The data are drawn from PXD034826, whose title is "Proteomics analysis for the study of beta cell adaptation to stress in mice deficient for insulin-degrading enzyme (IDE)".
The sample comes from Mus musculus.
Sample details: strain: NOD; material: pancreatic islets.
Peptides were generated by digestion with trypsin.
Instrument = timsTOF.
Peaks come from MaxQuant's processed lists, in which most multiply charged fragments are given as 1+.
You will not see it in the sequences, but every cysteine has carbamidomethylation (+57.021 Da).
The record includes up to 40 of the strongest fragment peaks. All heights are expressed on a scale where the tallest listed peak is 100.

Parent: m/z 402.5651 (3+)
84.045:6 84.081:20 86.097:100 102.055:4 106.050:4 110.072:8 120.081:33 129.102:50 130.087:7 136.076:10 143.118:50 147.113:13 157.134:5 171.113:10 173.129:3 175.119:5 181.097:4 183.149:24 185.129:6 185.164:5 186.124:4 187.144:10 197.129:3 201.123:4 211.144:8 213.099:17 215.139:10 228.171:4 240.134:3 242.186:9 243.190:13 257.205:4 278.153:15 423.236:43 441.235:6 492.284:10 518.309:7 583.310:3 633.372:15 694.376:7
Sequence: EKETLITIMK
How sure: 90%
Runners-up: none found
Share of listed intensity explained: 41%
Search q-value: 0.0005
Source protein: Secretogranin-3 (Scg3, P47867)
Position in protein: 298-307
Protein's organism: Mus musculus
Precursor neutral mass: 1204.673 Da
Stretches of unproven order: E1-I6, T7-I8
Marked peaks:
84.045 6 imm. E-H2O
84.081 20 imm. K-NH3
86.097 100 imm. L/I
102.055 4 a1
106.050 4 unknown
110.072 8 unknown
120.081 33 unknown
129.102 50 y1-H2O
130.087 7 y1-NH3
136.076 10 unknown
143.118 50 unknown
147.113 13 y1
157.134 5 unknown
171.113 10 unknown
173.129 3 unknown
175.119 5 unknown
181.097 4 unknown
183.149 24 unknown
185.129 6 unknown
185.164 5 unknown
186.124 4 unknown
187.144 10 unknown
197.129 3 unknown
201.123 4 unknown
211.144 8 unknown
213.099 17 unknown
215.139 10 unknown
228.171 4 unknown
240.134 3 b2-H2O
242.186 9 unknown
243.190 13 unknown
257.205 4 unknown
278.153 15 y2
423.236 43 unknown
441.235 6 unknown
492.284 10 y4
518.309 7 unknown
583.310 3 b5-H2O
633.372 15 unknown
694.376 7 unknown